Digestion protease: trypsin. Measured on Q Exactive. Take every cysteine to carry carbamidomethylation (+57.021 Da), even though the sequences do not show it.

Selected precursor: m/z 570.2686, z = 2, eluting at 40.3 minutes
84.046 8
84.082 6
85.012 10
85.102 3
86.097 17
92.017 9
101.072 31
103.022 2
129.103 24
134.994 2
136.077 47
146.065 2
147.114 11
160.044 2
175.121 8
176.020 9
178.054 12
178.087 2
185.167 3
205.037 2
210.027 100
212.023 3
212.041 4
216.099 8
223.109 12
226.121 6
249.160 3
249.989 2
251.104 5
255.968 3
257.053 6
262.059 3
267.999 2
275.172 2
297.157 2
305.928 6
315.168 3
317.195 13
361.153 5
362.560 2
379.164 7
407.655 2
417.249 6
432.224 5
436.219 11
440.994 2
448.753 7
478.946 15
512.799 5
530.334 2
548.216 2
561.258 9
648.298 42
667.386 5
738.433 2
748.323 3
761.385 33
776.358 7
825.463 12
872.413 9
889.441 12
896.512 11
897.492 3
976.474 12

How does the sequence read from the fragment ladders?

The precursor sits at m/z 570.2686 with charge 2+, so the neutral mass is 1138.523 Da.

Starting from water plus a proton (19.018), the y series reads from the C-terminus:
y1 175.121: +156.103 = R
y3 317.195: +142.074 = perhaps A + A
y4 432.224: +115.029 = D
y6 648.298: +216.074 = a gap that may be D + T, or E + S (this step gives no order)
y7 761.385: +113.087 = L/I
y8 889.441: +128.056 = Q
y9 976.474: +87.033 = S
The whole peptide (MH+) lies 163.06 above the last y ion, matching Y

b ions, from the N-terminus, starting at a proton (1.007):
b2 251.104: +250.097 = a gap that may be S + Y (this step gives no order)
b3 379.164: +128.060 = Q

Partial sequence: YSQL{216.074}D{142.074}R. Each L may be isoleucine.

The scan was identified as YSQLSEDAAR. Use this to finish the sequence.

216.074 Da is SE, whose residues add up to 216.075.
142.074 Da is AA, whose residues add up to 142.074.
Its calculated mass is 1138.525 Da, and the precursor gives 1138.523.

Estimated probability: 99%
Ions assigned: immonium E-H2O (84.046) | immonium L/I (86.097) | immonium Q (101.072) | immonium Y (136.077) | y1 (175.121) | a2 (223.109) | b2 (251.104) | y3 (317.195) | b3-H2O (361.153) | b3 (379.164) | y4 (432.224) | y8-H2O^2 (436.219) | y6 (648.298) | y7 (761.385) | y8-NH3 (872.413) | y8 (889.441) | y9 (976.474)
Probable second peptide in the scan: DKASAHLAAGAK, 2+, precursor 570.31. Ions: y1 (147.114) | y3 (275.172) | b3 (315.168) | y5 (417.249) | y6 (530.334) | y8 (738.433) | y9 (825.463)